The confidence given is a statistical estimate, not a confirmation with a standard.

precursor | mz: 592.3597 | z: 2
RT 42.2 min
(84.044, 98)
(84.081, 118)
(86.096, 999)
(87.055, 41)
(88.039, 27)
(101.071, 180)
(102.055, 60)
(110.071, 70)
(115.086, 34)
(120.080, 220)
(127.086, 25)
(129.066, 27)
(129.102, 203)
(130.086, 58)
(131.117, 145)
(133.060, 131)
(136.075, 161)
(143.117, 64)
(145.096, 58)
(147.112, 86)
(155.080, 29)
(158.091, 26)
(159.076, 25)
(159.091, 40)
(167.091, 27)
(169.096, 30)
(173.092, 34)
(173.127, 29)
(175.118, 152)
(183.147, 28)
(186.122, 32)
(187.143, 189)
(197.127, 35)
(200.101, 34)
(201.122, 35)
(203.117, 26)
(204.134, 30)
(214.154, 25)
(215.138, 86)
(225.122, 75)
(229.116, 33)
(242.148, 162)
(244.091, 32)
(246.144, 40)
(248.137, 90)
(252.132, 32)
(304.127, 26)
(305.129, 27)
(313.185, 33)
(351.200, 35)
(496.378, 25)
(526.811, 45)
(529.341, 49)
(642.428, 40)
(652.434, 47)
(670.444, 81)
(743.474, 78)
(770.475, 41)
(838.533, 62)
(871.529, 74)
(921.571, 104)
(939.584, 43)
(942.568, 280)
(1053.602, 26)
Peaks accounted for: imm Q-NH3 at 84.044, imm L/I at 86.096, imm Q at 101.071, y_1-NH3 at 158.091, y_1 at 175.118, a_2 at 214.154, b_2-NH3 at 225.122, b_2 at 242.148, b_3 at 313.185, y_9-H2O^2 at 526.811, y_4 at 529.341, y_5 at 642.428, y_6 at 743.474, y_7 at 871.529, y_8 at 942.568, y_9-NH3 at 1053.602
Possible sequences:
1. IQAQTIQILR	secure, 99%
Modified residues: none
Calculated mass: 1182.7085 Da
Share of listed intensity explained: 44%
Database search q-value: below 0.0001
Protein match: Uncharacterized protein (PTTT1_LOCUS48862, A0A8J9SH37)
Residues: 226-235
Taxon: Phaeodactylum tricornutum
Order not fixed by the main ion series: I1-Q2, Q7-L9

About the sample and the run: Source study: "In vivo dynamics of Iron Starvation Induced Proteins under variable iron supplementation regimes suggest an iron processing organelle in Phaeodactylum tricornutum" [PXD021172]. Sample from Phaeodactylum tricornutum. Experimental condition: material: cells. Proteins were digested with trypsin. These spectra were measured on Q Exactive Plus.